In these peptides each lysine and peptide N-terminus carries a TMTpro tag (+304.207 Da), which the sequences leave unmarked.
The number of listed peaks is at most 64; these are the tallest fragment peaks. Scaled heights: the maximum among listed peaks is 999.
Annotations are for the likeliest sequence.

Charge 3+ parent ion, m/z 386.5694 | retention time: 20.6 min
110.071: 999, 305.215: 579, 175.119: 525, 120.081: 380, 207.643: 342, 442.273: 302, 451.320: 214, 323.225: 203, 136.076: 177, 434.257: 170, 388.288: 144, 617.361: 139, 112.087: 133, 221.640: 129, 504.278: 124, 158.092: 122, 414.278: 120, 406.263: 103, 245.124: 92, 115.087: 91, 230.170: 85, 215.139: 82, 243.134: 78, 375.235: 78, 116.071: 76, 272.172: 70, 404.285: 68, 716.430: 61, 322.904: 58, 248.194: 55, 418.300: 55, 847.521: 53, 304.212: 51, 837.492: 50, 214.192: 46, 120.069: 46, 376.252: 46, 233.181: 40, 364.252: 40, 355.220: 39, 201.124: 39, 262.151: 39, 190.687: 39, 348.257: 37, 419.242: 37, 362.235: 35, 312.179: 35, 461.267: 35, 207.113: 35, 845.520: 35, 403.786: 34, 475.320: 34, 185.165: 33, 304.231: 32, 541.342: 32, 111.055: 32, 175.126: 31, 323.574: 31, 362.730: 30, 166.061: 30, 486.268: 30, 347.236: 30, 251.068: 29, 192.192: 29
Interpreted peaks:
- H immonium, 110.071
- cleaved tag, 305.215
- y1, 175.119
- b1, 442.273
- y5, 617.361
- R-NH3 immonium, 112.087
- b1^2, 221.640
- y4, 504.278
- y1-NH3, 158.092
- a1, 414.278
- y2-NH3, 245.124
- y3, 375.235
- y6, 716.430
- y2, 262.151
- b2, 541.342
- y4-H2O, 486.268
Top candidate: HVLEISR
How sure: firm, 99%
PTMs: only the fixed ones | Chemical formula: C45[13C]7H89N13[15N]2O14 | Theoretical neutral mass: 1156.6889 Da | Precursor error: -2.2 ppm | Share of listed intensity explained: 50% | Cleavages seen: 6 of 6 | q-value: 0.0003 | Protein match: Lipopolysaccharide-responsive and beige-like anchor protein (LRBA, P50851) | Taxon: Homo sapiens | Observed mass: 1156.686 Da

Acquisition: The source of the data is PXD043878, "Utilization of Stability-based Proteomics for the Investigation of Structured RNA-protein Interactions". Sample source (organism): Homo sapiens. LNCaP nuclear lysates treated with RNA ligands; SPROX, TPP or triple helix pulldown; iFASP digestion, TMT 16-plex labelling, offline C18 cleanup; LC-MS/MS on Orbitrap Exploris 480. Cleaved with trypsin. Setup: Orbitrap Exploris 480, HCD.